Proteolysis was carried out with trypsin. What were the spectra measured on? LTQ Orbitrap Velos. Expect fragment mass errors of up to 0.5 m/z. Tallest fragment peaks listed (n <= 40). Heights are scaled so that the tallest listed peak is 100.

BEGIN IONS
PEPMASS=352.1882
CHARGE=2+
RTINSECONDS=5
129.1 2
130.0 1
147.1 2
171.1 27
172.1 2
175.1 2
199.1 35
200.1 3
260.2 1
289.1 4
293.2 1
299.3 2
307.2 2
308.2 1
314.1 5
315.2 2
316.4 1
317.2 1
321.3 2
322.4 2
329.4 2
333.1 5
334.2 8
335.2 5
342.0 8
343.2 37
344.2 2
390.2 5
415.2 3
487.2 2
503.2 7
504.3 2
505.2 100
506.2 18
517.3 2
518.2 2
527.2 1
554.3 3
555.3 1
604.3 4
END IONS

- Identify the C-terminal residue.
  Residue: arginine (R).

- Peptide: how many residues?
  The peptide has 7 residues.

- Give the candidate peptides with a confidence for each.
  VVDTGGR
Assignment confidence: 0.99
Competing matches: none close

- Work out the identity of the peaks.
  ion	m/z
y(3)	289.1
y(4)	390.2
y(5)	505.2
y(6)	604.3
b(2)	199.1
b(3)	314.1
b(4)	415.2
y(5)-H2O	487.2
a(2)	171.1
p-H2O²⁺	343.2
y(5) isotope	506.2

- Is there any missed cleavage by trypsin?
  Zero missed sites.

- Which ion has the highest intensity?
  At m/z 505.2 the ion is y(5), which denotes the last 5 residues (DTGGR), charge 1+.

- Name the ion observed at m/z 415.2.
  m/z 415.2 = b(4); the first 4 residues (VVDT), charge 1+.

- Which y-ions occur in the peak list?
  y3, y4, y5 and y6.